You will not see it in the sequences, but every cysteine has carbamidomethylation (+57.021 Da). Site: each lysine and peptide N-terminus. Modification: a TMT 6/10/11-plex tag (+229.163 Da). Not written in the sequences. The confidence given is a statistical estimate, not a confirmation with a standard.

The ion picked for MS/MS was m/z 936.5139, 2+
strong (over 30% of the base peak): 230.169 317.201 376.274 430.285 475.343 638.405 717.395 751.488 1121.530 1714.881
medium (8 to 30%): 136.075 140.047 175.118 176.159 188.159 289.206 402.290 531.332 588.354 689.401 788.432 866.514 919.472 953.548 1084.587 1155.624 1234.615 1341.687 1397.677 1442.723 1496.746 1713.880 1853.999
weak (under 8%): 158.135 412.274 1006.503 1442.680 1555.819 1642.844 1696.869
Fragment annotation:
ion	m/z
y1	376.274
y2	475.343
y3	638.405
y4	751.488
y5	866.514
y6	953.548
y7	1084.587
y8	1155.624
y10	1341.687
y11	1442.723
y12	1555.819
b1	317.201
b2	430.285
b3	531.332
b4	588.354
b5	717.395
b6	788.432
b7	919.472
b8	1006.503
b9	1121.530
b10	1234.615
b11	1397.677
b12	1496.746
b2-18	412.274
a1	289.206
a2	402.290
a5	689.401
Imm-Y	136.075
whole tag	230.169
Proposed sequence: SITGEAMSDIYVK
Assignment confidence: 0.99
Alternatives: none
Bond coverage: 12 of 12
Source protein: C2 domain-containing protein (NEMVEDRAFT_v1g148281, A7T6V1)
Location: 281-293
Protein's organism: Nematostella vectensis
Order not shown by the fragments: none

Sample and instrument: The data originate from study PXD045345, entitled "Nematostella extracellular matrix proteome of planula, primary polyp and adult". organism=Nematostella vectensis. Experimental condition: material: decellularized mesoglea (extracellular matrix). Proteins were subjected to digestion with trypsin. What were the spectra measured on? Q Exactive.